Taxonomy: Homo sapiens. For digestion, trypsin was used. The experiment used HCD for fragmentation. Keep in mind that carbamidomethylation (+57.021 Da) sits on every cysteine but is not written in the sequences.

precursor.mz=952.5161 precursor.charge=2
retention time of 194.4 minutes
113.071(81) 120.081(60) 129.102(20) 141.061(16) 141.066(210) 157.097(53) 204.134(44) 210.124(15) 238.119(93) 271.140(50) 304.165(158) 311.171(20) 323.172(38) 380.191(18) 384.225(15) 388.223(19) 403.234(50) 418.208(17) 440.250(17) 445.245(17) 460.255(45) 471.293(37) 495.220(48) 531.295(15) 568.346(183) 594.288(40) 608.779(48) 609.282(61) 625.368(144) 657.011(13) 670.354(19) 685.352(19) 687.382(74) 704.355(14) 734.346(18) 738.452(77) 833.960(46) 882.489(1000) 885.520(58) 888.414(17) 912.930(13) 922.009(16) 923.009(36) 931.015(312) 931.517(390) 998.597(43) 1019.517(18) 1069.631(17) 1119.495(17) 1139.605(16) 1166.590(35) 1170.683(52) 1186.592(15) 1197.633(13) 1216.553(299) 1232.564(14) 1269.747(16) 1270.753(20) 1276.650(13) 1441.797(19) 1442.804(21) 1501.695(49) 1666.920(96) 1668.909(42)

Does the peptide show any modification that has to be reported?
Yes, the peptide is modified: carbamylation on the N-terminus.

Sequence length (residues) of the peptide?
The peptide is 19 residues long.

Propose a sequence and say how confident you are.
(+43.01)-PPPQGDVTALFLGPPGLGK
ID confidence: 99%
Alternative assignments: -

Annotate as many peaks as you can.
y2 204.13
y5 471.29
y6 568.35
y7 625.37
y8 738.45
y9 885.52
y10 998.60
y11 1069.63
y12 1170.68
y13 1269.75
y15 1441.80
y17 1666.92
y17 2+ 833.96
y18 2+ 882.49
b1 141.07
b2 238.12
b7 734.35
b10 1019.52
b11 1166.59
y1-H2O 129.10
b9-H2O 888.41
a1 113.07
a2 210.12
int(PPQ) 323.17
int(PPQG) 380.19
int(PPQGD) 495.22
int(PPQGDV) 594.29
F immonium 120.08
y13 M+1 1270.75
y15 M+1 1442.80

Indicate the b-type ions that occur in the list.
b1, b2, b7, b10 and b11.